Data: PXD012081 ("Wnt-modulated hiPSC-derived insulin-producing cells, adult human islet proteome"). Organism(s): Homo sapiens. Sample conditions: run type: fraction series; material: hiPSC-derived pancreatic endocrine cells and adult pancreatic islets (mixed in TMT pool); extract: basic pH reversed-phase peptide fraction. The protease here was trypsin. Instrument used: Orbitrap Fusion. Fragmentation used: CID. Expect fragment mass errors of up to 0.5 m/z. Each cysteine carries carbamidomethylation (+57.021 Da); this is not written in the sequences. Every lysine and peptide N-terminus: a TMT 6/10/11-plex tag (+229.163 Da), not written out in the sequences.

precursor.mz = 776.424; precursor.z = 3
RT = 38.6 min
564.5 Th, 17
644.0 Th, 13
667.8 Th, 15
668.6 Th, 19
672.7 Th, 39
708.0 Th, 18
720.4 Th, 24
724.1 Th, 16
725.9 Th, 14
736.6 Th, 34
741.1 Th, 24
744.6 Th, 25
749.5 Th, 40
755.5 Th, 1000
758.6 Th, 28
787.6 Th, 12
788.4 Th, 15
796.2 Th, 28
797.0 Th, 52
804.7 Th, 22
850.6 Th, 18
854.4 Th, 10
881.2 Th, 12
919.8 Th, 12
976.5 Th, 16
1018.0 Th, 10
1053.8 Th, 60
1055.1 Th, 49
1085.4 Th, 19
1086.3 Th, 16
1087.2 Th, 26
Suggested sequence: M[Oxidation]IMDQEKQEGVSTK
Assignment confidence: 50%
Other candidates: MIM[Oxidation]DQEKQEGVSTK [40%]
The fragments leave the site open.
Organism: Homo sapiens
Neutral mass: 2326.250 Da
Ion assignments for the leading candidate:
ion	m/z
y5	720.4
b4	736.6
b9++	804.7